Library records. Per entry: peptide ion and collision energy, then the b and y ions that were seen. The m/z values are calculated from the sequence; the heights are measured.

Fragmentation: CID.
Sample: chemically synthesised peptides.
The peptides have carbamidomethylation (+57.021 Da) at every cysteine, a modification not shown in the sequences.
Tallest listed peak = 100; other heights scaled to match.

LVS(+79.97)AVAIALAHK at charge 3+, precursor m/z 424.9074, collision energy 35
530.781	100 y10^2
539.330	25 y5
468.293	15 y4
213.160	12 b2
355.209	10 y3
580.315	9 y11^2
447.282	8 y9^2
621.301	8 b6
270.169	7 y5^2
411.763	6 y8^2
723.451	6 y7
326.711	5 y6^2
652.414	5 y6
234.650	4 y4^2
362.229	4 y7^2
550.264	4 b5
380.158	3 b3
563.805	3 b11^2
734.385	3 b7
147.113	2 y1
284.172	2 y2
805.422	1 b8

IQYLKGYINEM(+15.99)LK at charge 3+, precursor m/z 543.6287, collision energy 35
694.368	100 y11^2
758.397	14 y12^2
242.150	10 b2
612.836	8 y10^2
650.318	5 y5
405.213	2 b3
556.294	2 y9^2
685.345	2 b11^2
866.477	2 b7
325.663	1 y5^2
518.297	1 b4
536.275	1 y4
763.402	1 y6

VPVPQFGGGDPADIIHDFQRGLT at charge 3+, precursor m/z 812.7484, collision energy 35
1071.024	100 y20^2
741.889	93 y13^2
958.469	40 y18^2
954.468	38 b10
884.934	27 y17^2
973.485	27 y8
487.246	16 y8^2
836.426	16 y7
721.399	14 y6
1120.558	11 y21^2
1237.585	11 b13
1086.569	8 y9
668.377	7 b6
858.423	7 b17^2
1482.770	7 y13
600.330	5 y10^2
856.424	5 y16^2
296.197	4 b3
543.788	4 y9^2
1199.653	4 y10
446.272	3 y4
574.331	3 y5
657.844	3 y11^2
693.362	3 y12^2
800.910	3 b16^2
995.987	3 b19^2
1350.669	3 b14
1463.753	3 b15
827.913	1 y15^2
931.957	1 b18^2
1022.498	1 y19^2

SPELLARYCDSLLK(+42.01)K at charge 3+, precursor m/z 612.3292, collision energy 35
825.948	100 y13^2
704.884	91 y11^2
648.342	74 y10^2
761.427	65 y12^2
427.219	16 b4
540.303	16 b5
630.419	16 y5
314.135	15 b3
745.445	14 y6
384.224	11 b7^2
430.302	10 y3
603.285	9 b10^2
545.771	6 b9^2
844.937	6 b14^2
905.476	6 y7
1068.539	6 y8
185.092	5 b2
317.218	5 y2
543.386	5 y4
767.441	5 b7
534.773	4 y8^2
646.801	4 b11^2
703.343	4 b12^2
874.474	4 y14^2
453.242	3 y7^2
465.756	3 b8^2
930.504	3 b8
315.713	2 y5^2
759.885	2 b13^2
373.226	1 y6^2
1090.535	1 b9

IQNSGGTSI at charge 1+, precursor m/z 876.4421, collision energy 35
635.299	100 y7
745.348	41 b8
658.315	37 b7
521.257	22 y6
443.225	20 b4
557.268	13 b6
763.358	12 y8
500.246	11 b5
434.225	8 y5
356.193	4 b3

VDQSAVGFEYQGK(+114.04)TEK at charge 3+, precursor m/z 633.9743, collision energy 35
779.381	100 y13^2
700.346	71 y11^2
622.301	60 y9^2
843.410	60 y14^2
900.924	55 y15^2
735.865	51 y12^2
650.812	40 y10^2
600.299	17 b6
484.246	15 y7^2
676.362	14 y5
215.103	13 b2
501.230	13 b5
343.161	10 b3
804.421	7 y6
548.767	6 y8^2
967.484	5 y7
377.203	4 y3
430.193	4 b4
933.431	4 b9
1096.527	4 y8
619.341	3 y4
762.360	2 b13^2
276.155	1 y2
338.685	1 y5^2
657.320	1 b7

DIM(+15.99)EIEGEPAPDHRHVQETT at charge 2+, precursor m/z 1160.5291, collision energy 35
1007.502	100 y8
1103.016	39 y19^2
1050.476	30 b18^2
870.443	24 y7
714.342	20 y6
933.387	20 b8
908.435	18 y16^2
1101.477	18 b10
787.371	15 y14^2
921.926	15 b16^2
1101.000	14 b19^2
985.955	11 b17^2
1046.474	9 y18^2
505.196	8 b4
851.893	7 y15^2
618.280	6 b5
694.339	6 y12^2
747.323	6 b6
804.344	6 b7
872.391	6 b15^2
972.956	5 y17^2
803.862	3 b14^2
1122.529	3 y9
376.154	2 b3
478.214	2 y4
610.294	2 y10^2
758.861	2 y13^2

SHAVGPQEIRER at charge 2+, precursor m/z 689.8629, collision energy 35
296.135	100 b3
1204.607	100 b11
577.817	88 y10^2
573.347	71 y4
646.347	71 y11^2
225.098	54 b2
984.522	54 y8
806.379	46 b8
542.299	38 y9^2
927.501	38 y7
395.204	29 b4
452.225	29 b5
492.765	25 y8^2
1083.591	25 y9
304.162	12 y2
677.337	12 b7
919.463	12 b9
1075.564	12 b10
460.263	8 y3
464.254	8 y7^2
549.278	8 b6
602.807	8 b11^2
702.389	8 y5
1154.628	8 y10

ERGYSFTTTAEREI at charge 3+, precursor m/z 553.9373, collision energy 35
764.855	100 b13^2
617.325	40 y5
546.288	38 y4
522.243	26 b9^2
700.334	24 b12^2
765.881	24 y13^2
460.738	19 y8^2
718.373	17 y6
410.214	14 y7^2
622.283	12 b11^2
359.690	10 y6^2
417.246	10 y3
534.272	10 y9^2
421.196	7 b7^2
471.719	7 b8^2
506.236	7 b4
841.384	7 b7
740.336	5 b6
819.421	5 y7
920.468	5 y8
942.432	5 b8
593.268	2 b5

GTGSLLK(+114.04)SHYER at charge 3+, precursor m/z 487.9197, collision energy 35
652.341	100 y10^2
467.225	22 y3
523.773	22 y7^2
580.315	17 y8^2
623.831	13 y9^2
429.738	5 b8^2
159.076	3 b2
346.162	3 y5^2
303.130	2 b4
416.214	2 b5
691.316	2 y5

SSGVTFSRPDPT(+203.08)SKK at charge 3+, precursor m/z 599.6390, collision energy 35
733.878	100 y11^2
811.923	58 y13^2
683.354	45 y10^2
609.820	14 y9^2
331.161	12 b4
763.420	11 y5
382.213	10 y5^2
783.412	10 y12^2
1034.490	9 b10
566.304	6 y8^2
855.439	6 y14^2
975.499	5 y7
232.093	4 b3
517.749	4 b10^2
411.709	3 b8^2
432.209	3 b5
579.277	3 b6
175.071	2 b2
488.253	2 y7^2
822.410	2 b8
666.367	1 y4

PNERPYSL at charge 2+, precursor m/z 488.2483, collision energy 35
479.250	100 y4
422.701	54 b7^2
764.394	36 y6
878.437	34 y7
757.363	25 b6
497.247	21 b4
635.351	20 y5
212.103	14 b2
219.134	13 y2
844.395	13 b7
341.146	10 b3
379.185	10 b6^2
382.197	2 y3
594.299	2 b5
439.722	1 y7^2

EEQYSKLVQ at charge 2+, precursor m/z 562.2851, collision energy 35
574.356	100 y5
977.494	100 b8
487.324	76 y4
369.213	69 y6^2
737.419	55 y6
246.145	43 y2
865.478	31 y7
433.243	29 y7^2
550.214	24 b4
387.151	17 b3
489.251	17 b8^2
878.425	17 b7
259.092	12 b2
359.229	10 y3
637.246	10 b5
765.341	10 b6
244.166	5 y4^2
439.716	5 b7^2